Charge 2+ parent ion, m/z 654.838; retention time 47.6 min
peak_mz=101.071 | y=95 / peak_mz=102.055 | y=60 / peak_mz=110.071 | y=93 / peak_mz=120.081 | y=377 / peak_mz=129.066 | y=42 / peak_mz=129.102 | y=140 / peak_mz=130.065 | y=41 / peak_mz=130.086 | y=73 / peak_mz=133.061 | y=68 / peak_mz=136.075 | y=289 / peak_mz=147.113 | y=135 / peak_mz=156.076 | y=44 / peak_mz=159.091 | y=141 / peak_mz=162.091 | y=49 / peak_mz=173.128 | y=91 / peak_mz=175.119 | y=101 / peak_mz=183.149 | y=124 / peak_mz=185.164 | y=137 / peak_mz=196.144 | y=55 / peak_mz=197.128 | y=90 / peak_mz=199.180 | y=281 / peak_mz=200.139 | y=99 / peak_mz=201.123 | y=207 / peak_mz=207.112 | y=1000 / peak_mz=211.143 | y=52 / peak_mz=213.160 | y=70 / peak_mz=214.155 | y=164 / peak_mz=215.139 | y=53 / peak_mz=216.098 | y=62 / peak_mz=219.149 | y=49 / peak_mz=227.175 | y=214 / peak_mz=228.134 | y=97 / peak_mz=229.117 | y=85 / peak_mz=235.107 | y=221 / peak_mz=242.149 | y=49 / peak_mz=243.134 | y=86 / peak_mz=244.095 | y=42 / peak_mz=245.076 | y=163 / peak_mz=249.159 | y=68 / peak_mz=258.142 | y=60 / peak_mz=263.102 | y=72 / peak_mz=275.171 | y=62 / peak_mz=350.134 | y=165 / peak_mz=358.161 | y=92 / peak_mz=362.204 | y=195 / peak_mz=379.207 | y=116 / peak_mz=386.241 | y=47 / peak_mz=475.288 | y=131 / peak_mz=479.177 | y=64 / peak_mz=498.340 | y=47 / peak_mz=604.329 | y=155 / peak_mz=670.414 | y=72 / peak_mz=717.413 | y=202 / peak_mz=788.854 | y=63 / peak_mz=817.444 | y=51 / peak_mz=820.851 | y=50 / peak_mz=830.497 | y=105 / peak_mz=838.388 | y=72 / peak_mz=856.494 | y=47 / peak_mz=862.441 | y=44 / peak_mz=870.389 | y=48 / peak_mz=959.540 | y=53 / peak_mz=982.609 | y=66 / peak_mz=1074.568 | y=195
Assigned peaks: y_1 147.113; y_2 275.171; y_3 362.204; y_4 475.288; y_5 604.329; y_6 717.413; y_7 830.497; y_8 959.540; y_9 1074.568; b_2 235.107; b_3 350.134; b_4 479.177; y_1-H2O 129.102; y_1-NH3 130.086; y_2-NH3 258.142; a_2 207.112; LS-CO internal 173.128; LL-CO internal 199.180; LS internal 201.123; EL-CO internal 215.139; SQ internal 216.098; LL internal 227.175; EL internal 243.134; DE internal 245.076; FD internal 263.102; DEL internal 358.161; imm Q 101.071; imm E 102.055; imm F 120.081
Peptide candidates: {"SFDELLELSQK": "firm"}
PTMs: none
Bond coverage: 9 of 10
Stretches of unproven order: S1-F2

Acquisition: The sample was prepared from Arabidopsis thaliana. Sample conditions: material: anthers; time: flower stage 12-15; genotype: wild type; extract: anti-FLAG immunoprecipitation. The peptides result from digestion with trypsin. MS/MS on LTQ, fragmentation by HCD.